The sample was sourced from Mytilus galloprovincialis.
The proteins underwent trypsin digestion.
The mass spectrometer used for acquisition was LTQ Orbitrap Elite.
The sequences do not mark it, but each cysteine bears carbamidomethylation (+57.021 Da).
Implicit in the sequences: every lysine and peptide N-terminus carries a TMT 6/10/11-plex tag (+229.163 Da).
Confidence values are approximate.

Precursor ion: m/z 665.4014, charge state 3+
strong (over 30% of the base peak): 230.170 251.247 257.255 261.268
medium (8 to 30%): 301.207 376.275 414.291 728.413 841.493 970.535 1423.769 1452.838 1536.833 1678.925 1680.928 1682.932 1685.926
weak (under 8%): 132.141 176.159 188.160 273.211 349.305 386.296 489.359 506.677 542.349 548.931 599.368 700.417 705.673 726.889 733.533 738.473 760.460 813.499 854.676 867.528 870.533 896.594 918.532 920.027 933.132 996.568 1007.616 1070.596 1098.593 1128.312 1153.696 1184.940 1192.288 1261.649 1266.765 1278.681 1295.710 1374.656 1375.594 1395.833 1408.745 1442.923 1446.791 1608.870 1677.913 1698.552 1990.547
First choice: AIQGELEQYKK (99%)
Modified residues: only the fixed ones; Calculated mass: 1993.1817 Da; Matched intensity: 30%; Protein's organism: Mytilus galloprovincialis; Measured neutral mass: 1993.182 Da; Stretches of unproven order: none
Matched peaks:
* 230.170 = intact tag
* 728.413 = b(5)
* 301.207 = b(1)
* 376.275 = y(1)
* 841.493 = b(6)
* 970.535 = b(7)
* 414.291 = b(2)
* 1452.838 = y(8)
* 273.211 = a(1)
* 542.349 = b(3)
* 1261.649 = b(9)
* 1098.593 = b(8)
* 1153.696 = y(5)
* 700.417 = a(5)
* 386.296 = a(2)
* 1395.833 = y(7)
* 599.368 = b(4)
* 1266.765 = y(6)
* 896.594 = y(3)
* 733.533 = y(2)
* 1070.596 = a(8)
* 813.499 = a(6)
* 1007.616 = y(4)-NH3